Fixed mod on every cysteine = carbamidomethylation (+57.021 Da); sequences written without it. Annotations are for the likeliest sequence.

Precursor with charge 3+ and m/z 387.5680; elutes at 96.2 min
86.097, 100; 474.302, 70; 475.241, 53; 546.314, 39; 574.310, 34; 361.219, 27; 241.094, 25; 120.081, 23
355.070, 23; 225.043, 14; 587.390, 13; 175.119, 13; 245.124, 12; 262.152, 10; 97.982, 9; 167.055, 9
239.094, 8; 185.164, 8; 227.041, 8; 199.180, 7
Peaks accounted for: 86.097 imm L/I; 120.081 imm F; 175.119 y1; 245.124 y2-17; 262.152 y2; 361.219 y3; 474.302 y4; 475.241 b4; 546.314 a5; 574.310 b5; 587.390 y5
Proposed peptides:
1. RGFNVLLVSR (0.99)
Modified residues: none
Formula: C52H89N17O13
Calculated monoisotopic mass: 1159.6826 Da
Error: -0.3 ppm
Matched intensity: 78%
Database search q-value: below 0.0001
Protein: Very-long-chain 3-oxooacyl-coA reductase let-767 (let-767, Q09517)
Location: 70-79
Species: Caenorhabditis elegans
Observed mass: 1159.682 Da

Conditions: In terms of species, the sample is from Caenorhabditis elegans. Sample conditions: material: whole animals, neuronal proteins labelled by TurboID; genotype: pan-neuronal pkc-1(A160E) gain of function; pan-neuronal TurboID; time: young adult; extract: streptavidin-enriched proteins, total peptides. The proteins were cleaved with trypsin. MS2 spectra: HCD, acquired on Q Exactive HF.